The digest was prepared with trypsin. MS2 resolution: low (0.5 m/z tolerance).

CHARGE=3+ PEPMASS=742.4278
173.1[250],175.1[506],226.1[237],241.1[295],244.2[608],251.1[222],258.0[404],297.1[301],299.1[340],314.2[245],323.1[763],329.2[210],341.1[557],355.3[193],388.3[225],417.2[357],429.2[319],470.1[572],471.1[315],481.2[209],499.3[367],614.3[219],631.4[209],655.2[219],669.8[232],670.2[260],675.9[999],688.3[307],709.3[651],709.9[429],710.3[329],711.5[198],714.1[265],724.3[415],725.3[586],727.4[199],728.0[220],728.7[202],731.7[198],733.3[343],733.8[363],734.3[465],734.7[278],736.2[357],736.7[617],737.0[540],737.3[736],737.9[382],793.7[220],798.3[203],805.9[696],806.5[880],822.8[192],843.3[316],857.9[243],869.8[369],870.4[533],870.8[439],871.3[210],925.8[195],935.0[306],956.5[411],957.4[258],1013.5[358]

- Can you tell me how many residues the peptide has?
  It contains 19 residues.

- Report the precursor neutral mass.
  Take the m/z, subtract 1.00728, multiply what remains by 3, and you get 2224.262 Da.

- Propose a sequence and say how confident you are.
  VTSAQKHVLHVQLNRPNKR
Confidence: near certain
Other candidates: n/a

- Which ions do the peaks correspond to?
  * 175.1 = y1
* 417.2 = y3
* 631.4 = y10 2+
* 688.3 = y11 2+
* 737.3 = y12 2+
* 806.5 = y13 2+
* 870.4 = y14 2+
* 1013.5 = y17 2+
* 675.9 = y17 3+
* 173.1 = a2
* 736.7 = prec-H2O 3+